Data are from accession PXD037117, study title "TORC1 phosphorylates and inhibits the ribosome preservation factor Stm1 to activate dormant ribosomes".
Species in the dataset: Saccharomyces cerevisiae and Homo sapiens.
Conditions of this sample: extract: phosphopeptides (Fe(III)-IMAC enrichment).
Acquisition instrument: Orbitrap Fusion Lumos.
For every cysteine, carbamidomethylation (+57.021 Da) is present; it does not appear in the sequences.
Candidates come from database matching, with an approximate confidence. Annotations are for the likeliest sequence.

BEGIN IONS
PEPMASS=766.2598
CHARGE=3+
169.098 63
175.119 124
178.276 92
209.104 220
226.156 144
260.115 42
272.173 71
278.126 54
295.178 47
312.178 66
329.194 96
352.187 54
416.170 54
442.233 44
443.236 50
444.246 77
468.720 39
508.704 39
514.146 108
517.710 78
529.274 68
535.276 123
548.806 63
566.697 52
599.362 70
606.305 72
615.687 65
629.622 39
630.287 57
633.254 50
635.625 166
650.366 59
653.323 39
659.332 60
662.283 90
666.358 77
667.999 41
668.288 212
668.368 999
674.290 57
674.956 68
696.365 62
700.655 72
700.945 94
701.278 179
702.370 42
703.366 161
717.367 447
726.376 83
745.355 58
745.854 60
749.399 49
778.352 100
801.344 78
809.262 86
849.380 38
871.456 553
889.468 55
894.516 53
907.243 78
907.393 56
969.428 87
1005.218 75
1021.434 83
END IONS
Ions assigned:
y1	175.12
b2	209.10
b3-H3PO4	278.13
y2	312.18
y7-H3PO4^2	352.19
y5-H3PO4	535.28
y11-H3PO4^2	548.81
b10-H3PO4^2	615.69
y5	633.25
y7-H3PO4	703.37
y14-H3PO4^2	745.36
y14-H3PO4^2 iso1	745.85
y7	801.34
y9-H3PO4	871.46
y9	969.43
b8-H3PO4	1005.22
Interpretation: HAS[+79.9663]S[+79.9663]S[+79.9663]PES[+79.9663]PKPAPAPGS[+79.9663]HR (confidence 99%)
Chemical formula: C80H130N27O42P5
Monoisotopic mass: 2295.7555 Da
Mass error: +0.9 ppm
Order not fixed by the main ion series: H1-A2, S3-K10, P11-A12, P13-A14, P15-S17